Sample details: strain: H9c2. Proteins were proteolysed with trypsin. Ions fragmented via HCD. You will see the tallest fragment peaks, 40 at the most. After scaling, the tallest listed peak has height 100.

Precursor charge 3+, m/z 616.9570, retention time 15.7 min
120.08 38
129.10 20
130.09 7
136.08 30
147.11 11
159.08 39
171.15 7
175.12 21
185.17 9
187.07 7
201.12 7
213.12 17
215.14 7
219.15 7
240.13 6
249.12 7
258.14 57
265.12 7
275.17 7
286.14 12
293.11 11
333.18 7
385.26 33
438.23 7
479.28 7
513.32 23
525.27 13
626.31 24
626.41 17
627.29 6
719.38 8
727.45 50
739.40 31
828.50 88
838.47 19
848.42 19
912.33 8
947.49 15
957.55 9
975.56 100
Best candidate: YEMEETEVVITSYQK, confident, 99%
PTMs: none | Error: -0.4 ppm | Share of listed intensity explained: 31% | Bond coverage: 9 of 14 | Observed mass: 1847.849 Da | Order not shown by the fragments: Y1-E2, M3-E7
Fragment annotation: {"y(1)": 147.11, "y(2)": 275.17, "y(3)": 438.23, "y(4)": 525.27, "y(5)": 626.31, "y(6)": 739.40, "y(7)": 838.47, "b(2)": 293.11, "b(7)": 912.33, "y(1)-H2O": 129.10, "y(1)-NH3": 130.09, "y(2)-NH3": 258.14, "a(2)": 265.12, "immonium Y": 136.08}
Likely interfering peptide: ADVVESWIGEK/2 at m/z 616.81, with b(2) 187.07, b(3) 286.14, y(3) 333.18, y(7) 848.42, y(8) 947.49